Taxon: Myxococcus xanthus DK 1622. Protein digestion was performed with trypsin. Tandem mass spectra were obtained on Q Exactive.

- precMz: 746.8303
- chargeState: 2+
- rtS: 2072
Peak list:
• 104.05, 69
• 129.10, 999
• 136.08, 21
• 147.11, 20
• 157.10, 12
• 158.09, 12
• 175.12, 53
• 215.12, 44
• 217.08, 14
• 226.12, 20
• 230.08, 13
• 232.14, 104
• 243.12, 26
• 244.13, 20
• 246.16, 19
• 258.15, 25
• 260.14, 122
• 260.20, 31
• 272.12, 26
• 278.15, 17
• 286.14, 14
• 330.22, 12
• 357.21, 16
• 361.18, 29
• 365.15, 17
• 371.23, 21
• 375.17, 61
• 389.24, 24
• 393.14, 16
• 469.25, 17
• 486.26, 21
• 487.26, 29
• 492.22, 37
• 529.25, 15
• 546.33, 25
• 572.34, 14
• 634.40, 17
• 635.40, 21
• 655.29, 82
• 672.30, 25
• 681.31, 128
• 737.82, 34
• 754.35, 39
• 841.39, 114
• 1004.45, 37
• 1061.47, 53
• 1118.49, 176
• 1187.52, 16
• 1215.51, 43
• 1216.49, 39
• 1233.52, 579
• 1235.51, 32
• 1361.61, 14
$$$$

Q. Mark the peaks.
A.
  1233.52 y11+
  1118.49 y10+
  681.31 y12++
  260.14 b2+
  841.39 y7+
  232.14 y2+
  655.29 y5+
  104.05 imm M
  375.17 b3+
  1061.47 y9+
  175.12 y1+
  1215.51 y11-H2O+
  1216.49 y11-NH3+
  754.35 y6+
  1004.45 y8+
  492.22 y4+
  737.82 prec-H2O++
  361.18 y3+
  243.12 b2-NH3+
  672.30 y12-H2O++
  136.08 imm Y
  244.13 internal KD
  365.15 internal GGYS
  393.14 internal DGGY
  1361.61 y12+
  230.08 internal DGG
  158.09 y1-NH3+

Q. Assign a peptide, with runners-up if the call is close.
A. MKDGGYSVYMEGR
Probability correct: 99%

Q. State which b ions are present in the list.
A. b2 and b3.